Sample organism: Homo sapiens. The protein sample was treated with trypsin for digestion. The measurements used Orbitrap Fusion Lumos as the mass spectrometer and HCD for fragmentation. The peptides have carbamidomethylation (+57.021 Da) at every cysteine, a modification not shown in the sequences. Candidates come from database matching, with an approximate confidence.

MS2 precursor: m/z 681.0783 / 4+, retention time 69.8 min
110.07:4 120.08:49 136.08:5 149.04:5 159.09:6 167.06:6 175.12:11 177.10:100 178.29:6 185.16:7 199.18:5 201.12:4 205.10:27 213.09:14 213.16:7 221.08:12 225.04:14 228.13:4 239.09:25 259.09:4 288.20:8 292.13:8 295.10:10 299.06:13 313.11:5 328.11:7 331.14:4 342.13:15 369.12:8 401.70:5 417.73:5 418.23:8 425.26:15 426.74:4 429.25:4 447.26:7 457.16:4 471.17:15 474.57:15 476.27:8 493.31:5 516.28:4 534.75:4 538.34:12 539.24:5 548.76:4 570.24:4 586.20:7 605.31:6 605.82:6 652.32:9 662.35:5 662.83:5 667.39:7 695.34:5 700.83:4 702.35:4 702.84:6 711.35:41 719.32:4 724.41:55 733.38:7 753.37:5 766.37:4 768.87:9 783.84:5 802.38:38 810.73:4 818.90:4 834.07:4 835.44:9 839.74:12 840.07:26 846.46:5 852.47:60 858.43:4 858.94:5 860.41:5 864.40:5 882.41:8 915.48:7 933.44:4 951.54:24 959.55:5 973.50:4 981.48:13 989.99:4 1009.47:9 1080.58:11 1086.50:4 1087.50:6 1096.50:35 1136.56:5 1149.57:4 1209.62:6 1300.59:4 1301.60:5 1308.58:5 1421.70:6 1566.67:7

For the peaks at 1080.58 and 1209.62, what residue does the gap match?
The gap equals 129.04 and corresponds to glutamate (E), which has a residue mass of 129.04.

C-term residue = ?
R (arginine).

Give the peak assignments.
175.12 y1+, 288.20 y2+, 425.26 y3+, 538.34 y4+, 667.39 y5+, 724.41 y6+, 852.47 y7+, 426.74 y7++, 951.54 y8+, 476.27 y8++, 1080.58 y9+, 1209.62 y10+, 605.31 y10++, 662.83 y11++, 1421.70 y12+, 711.35 y12++, 474.57 y12+++, 768.87 y13++, 933.44 y16++, 989.99 y17++, 810.73 y21+++, 839.74 y22+++, 205.10 b2+, 292.13 b3+, 1086.50 b10+, 1300.59 b12+, 835.44 y7-NH3+, 417.73 y7-H2O++, 418.23 y7-NH3++, 702.35 y12-H2O++, 702.84 y12-NH3++, 981.48 y17-NH3++, 331.14 b4-H2O+, 534.75 b10-H2O++, 177.10 a2+, 213.09 int(DP), 228.13 int(VQ), 259.09 int(EE), 328.11 int(DPD), 342.13 int(PDE), 457.16 int(DPDE), 471.17 int(PDEE), 570.24 int(PDEEV), 110.07 Imm-H, 120.08 Imm-F, 159.09 Imm-W, 605.82 y10++ isotope, 840.07 y22+++ isotope, 1301.60 b12+ isotope

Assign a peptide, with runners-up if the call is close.
GFSGWAHLTEVDPDEEVQGEIHLR - 99%

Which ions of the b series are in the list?
b2, b3, b10 and b12.

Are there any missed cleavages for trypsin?
Missed cleavages: none.

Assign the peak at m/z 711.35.
Peak at m/z 711.35, assigned y12++: the last 12 residues (PDEEVQGEIHLR), charge 2+.